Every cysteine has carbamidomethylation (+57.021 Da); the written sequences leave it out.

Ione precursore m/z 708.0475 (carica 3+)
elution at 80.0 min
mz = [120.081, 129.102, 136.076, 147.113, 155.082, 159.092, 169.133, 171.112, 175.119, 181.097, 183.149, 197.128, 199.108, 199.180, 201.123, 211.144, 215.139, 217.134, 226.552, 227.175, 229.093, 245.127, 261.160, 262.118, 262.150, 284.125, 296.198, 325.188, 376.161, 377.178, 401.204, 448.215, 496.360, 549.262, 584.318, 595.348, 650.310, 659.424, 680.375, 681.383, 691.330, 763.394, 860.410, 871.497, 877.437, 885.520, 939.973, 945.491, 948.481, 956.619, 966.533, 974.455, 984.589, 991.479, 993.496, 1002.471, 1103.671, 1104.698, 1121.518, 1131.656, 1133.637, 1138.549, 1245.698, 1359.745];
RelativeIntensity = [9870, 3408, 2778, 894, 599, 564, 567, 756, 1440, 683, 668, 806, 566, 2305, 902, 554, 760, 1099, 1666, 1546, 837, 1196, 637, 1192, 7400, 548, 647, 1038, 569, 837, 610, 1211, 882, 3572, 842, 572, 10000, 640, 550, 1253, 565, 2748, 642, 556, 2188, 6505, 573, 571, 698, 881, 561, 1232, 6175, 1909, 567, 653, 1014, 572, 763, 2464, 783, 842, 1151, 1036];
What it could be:
1. LLIRYPEVFNNLTTADSR (0.99)
Precursor error: -0.6 ppm; Matched intensity: 75%; Backbone bonds with an ion: 14 of 17; Protein: Uncharacterized protein (Ferpe_1673, H9UDY8); Position in protein: 48-65; Organism: Fervidobacterium pennivorans; Neutral mass: 2121.121 Da
Interpreted peaks: 175.119 = y1, 262.150 = y2, 377.178 = y3, 448.215 = y4, 549.262 = y5, 650.310 = y6, 763.394 = y7, 877.437 = y8, 991.479 = y9, 1138.549 = y10, 948.481 = y16²⁺, 227.175 = b2, 496.360 = b4, 659.424 = b5, 885.520 = b7, 984.589 = b8, 1131.656 = b9, 1245.698 = b10, 1359.745 = b11, 680.375 = b11²⁺, 245.127 = y2-NH3, 860.410 = y8-NH3, 974.455 = y9-NH3, 1121.518 = y10-NH3, 939.973 = y16-NH3²⁺, 199.180 = a2, 197.128 = int(LT-H2O), 215.139 = int(LT), 229.093 = int(NN), 262.118 = int(FN), 376.161 = int(FNN), 120.081 = Imm-F, 136.076 = Imm-Y

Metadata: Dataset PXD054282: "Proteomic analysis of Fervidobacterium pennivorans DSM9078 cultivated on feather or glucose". The biological source of the sample is Fervidobacterium pennivorans DSM 9078. Sample details: strain: DSM 9078; genome: CP003260. Enzymatic digestion was performed using trypsin. MS instrument: Orbitrap Exploris 480.